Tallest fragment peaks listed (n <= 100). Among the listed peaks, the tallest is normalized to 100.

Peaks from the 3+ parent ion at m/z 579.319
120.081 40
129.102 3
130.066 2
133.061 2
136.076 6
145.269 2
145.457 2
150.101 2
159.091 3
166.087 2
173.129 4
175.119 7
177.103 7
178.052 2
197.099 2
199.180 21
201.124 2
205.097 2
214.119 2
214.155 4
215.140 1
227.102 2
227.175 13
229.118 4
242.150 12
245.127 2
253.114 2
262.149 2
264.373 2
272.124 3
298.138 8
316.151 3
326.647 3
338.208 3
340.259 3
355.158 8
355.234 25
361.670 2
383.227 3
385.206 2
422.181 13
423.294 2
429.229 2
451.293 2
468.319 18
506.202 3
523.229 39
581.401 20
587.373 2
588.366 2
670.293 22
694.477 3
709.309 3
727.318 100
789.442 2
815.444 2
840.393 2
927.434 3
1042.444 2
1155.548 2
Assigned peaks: 175.119 -> y1, 262.149 -> y2, 422.181 -> y3, 523.229 -> y4, 670.293 -> y5, 727.318 -> y6, 840.393 -> y7, 927.434 -> y8, 1155.548 -> y10, 227.175 -> b2, 355.234 -> b3, 468.319 -> b4, 581.401 -> b5, 694.477 -> b6, 245.127 -> y2-NH3, 506.202 -> y4-NH3, 253.114 -> y4-H2O++, 326.647 -> y5-H2O++, 709.309 -> y6-H2O, 355.158 -> y6-H2O++, 338.208 -> b3-NH3, 451.293 -> b4-NH3, 199.180 -> a2, 173.129 -> internal SL-CO, 177.103 -> internal GF-CO, 201.124 -> internal SL, 205.097 -> internal GF, 214.155 -> internal IQ-CO, 229.118 -> internal LD, 242.150 -> internal IQ, 298.138 -> internal LDS-H2O, 316.151 -> internal LDS, 340.259 -> internal LIL, 120.081 -> imm. F
Best hit: LIQLILDSLGFTC[Carbamidomethyl]SR
Reliability: confident
Elemental formula: C77H130N20O23S
Cleavages seen: 13 of 14
Protein: Aspartyl aminopeptidase (NEMVEDRAFT_v1g238321, A7RHL4)
Species: Nematostella vectensis
Observed mass: 1734.935 Da
Peptide ends: one end was not made by the enzyme
Residues whose order the peaks leave open: none

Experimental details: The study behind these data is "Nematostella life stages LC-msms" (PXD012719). The origin of the sample is Nematostella vectensis. Digestion enzyme: trypsin. Which instrument? Q Exactive. Processing: isotope clusters collapsed and converted to charge 1; other peaks left as measured.